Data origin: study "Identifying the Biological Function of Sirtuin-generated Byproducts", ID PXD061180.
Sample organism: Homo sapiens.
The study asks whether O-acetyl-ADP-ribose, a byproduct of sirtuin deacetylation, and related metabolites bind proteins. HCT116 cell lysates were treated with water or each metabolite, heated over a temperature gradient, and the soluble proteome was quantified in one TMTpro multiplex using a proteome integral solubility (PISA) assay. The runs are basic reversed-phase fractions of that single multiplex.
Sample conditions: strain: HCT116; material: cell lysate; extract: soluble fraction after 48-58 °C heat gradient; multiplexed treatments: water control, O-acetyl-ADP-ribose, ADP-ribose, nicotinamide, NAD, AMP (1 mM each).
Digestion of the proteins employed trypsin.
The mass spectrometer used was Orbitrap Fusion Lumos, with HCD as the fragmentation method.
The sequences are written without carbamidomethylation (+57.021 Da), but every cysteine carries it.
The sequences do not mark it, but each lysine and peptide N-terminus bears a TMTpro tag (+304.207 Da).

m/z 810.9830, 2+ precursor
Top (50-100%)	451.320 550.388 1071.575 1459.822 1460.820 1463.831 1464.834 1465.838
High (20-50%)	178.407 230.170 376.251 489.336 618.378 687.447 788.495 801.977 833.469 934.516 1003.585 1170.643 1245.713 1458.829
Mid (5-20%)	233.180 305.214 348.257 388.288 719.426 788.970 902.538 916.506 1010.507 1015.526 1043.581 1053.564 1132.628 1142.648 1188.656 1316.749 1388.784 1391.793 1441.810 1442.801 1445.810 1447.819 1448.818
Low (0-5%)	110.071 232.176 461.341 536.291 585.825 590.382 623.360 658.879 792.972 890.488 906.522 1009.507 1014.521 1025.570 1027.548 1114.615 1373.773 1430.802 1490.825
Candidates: {"ALETNTHVK": "99%"}
Mods: only the fixed ones
Chemical formula: C59[13C]14H123N15[15N]4O21
Precursor error: +1.4 ppm
Share of listed intensity explained: 51%
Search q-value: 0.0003
Measured neutral mass: 1619.951 Da
Annotation: [(110.071, "imm H"), (305.214, "tag ion"), (348.257, "a1+"), (376.251, "b1+"), (451.320, "y1+"), (461.341, "a2+"), (489.336, "b2+"), (536.291, "b7++"), (550.388, "y2+"), (585.825, "b8++"), (590.382, "a3+"), (618.378, "b3+"), (623.360, "y8++"), (687.447, "y3+"), (719.426, "b4+"), (788.495, "y4+"), (801.977, "prec-H2O++"), (833.469, "b5+"), (902.538, "y5+"), (906.522, "a6+"), (916.506, "b6-H2O+"), (934.516, "b6+"), (1003.585, "y6+"), (1043.581, "a7+"), (1053.564, "b7-H2O+"), (1071.575, "b7+"), (1114.615, "y7-H2O+"), (1132.628, "y7+"), (1142.648, "a8+"), (1170.643, "b8+"), (1245.713, "y8+")]